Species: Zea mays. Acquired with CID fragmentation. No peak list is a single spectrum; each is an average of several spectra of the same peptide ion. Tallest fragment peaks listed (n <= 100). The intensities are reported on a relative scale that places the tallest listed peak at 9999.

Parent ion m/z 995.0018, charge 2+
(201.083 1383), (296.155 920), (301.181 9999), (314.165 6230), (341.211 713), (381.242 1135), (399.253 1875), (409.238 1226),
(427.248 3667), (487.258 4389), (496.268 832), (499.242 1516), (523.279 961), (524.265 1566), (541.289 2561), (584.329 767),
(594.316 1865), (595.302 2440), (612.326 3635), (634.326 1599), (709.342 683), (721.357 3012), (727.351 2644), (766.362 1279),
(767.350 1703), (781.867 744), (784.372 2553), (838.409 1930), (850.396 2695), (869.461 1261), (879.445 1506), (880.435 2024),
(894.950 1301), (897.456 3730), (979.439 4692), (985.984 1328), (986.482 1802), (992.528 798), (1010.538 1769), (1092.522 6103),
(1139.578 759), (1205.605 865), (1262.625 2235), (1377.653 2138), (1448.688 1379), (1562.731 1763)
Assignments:
- b2, 201.08
- b3-H2O, 296.16
- y3, 301.18
- b3, 314.17
- int LIN, 341.21
- a4, 399.25
- b4-H2O, 409.24
- b4, 427.25
- y4, 487.26
- b5-H2O, 523.28
- b5-NH3, 524.27
- b5, 541.29
- a6, 584.33
- b6-H2O, 594.32
- b6-NH3, 595.30
- b6, 612.33
- y5, 634.33
- b7-H2O, 709.34
- y6, 721.36
- b7, 727.35
- b8-H2O, 766.36
- b8-NH3, 767.35
- y14++, 781.87
- b8, 784.37
- y15++, 838.41
- y7, 850.40
- a9, 869.46
- b9-H2O, 879.45
- b9-NH3, 880.44
- y16++, 894.95
- b9, 897.46
- y8, 979.44
- parent-H2O++, 985.98
- parent-NH3++, 986.48
- b10-H2O, 992.53
- b10, 1010.54
- y9, 1092.52
- b11, 1139.58
- y10, 1205.61
- y11, 1262.63
- y12, 1377.65
- y13, 1448.69
- y14, 1562.73
Peptide call: EALINADGIIEESFWPGK 0.99
Modifications: none
Formula: C91H137N21O29
Calculated monoisotopic mass: 1987.9891 Da
Bonds covered: 14 of 17